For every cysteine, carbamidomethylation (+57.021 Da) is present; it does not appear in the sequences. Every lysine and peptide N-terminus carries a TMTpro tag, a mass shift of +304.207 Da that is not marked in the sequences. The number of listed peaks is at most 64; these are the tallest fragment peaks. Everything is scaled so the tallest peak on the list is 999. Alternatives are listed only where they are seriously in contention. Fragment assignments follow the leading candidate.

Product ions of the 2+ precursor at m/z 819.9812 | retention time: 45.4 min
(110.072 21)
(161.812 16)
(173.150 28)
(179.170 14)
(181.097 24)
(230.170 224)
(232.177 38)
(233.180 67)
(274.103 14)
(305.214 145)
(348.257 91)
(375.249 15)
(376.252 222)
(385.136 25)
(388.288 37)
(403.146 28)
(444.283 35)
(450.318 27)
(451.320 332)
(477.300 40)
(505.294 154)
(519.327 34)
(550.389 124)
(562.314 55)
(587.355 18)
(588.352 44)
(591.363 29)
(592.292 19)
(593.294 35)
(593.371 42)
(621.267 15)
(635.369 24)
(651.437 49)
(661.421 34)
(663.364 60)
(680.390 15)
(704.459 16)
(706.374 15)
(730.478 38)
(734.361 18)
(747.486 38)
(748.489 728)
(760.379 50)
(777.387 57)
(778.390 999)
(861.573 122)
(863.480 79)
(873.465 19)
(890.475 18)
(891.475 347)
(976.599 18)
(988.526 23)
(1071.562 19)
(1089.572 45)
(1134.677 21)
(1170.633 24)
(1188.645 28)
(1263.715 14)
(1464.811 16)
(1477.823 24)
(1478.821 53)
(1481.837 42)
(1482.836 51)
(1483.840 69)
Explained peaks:
- internal GTD, 274.103
- cleaved tag, 305.214
- a1, 348.257
- b1, 376.252
- internal EGTD, 403.146
- y1, 451.320
- a2, 477.300
- b2, 505.294
- y2, 550.389
- b3, 562.314
- a4, 635.369
- y3, 651.437
- b4, 663.364
- y4-H2O, 730.478
- y4, 748.489
- b5-H2O, 760.379
- b5, 778.390
- y5, 861.573
- a6, 863.480
- b6-H2O, 873.465
- b6, 891.475
- y6, 976.599
- b7, 988.526
- b8-H2O, 1071.562
- b8, 1089.572
- y8, 1134.677
- b9-H2O, 1170.633
- b9, 1188.645
- y9, 1263.715
Ranked matches:
* AEGTDIPTVK (99%)
PTMs: only the fixed ones
Elemental formula: C60[13C]14H125N13[15N]4O23
Calculated mass: 1637.9485 Da
Mass error: -0.4 ppm
Bonds covered: 9 of 9
From protein: Zinc finger C2HC domain-containing protein 1A (ZC2HC1A, Q96GY0)
Position in protein: 56-65
Organism: Homo sapiens
Order not shown by the fragments: none

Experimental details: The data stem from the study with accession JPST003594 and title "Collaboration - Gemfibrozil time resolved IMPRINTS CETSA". Organism: Homo sapiens. The sample: strain: PC3; fraction: 7. The protease here was trypsin. Instrument: Q Exactive; fragmentation: HCD.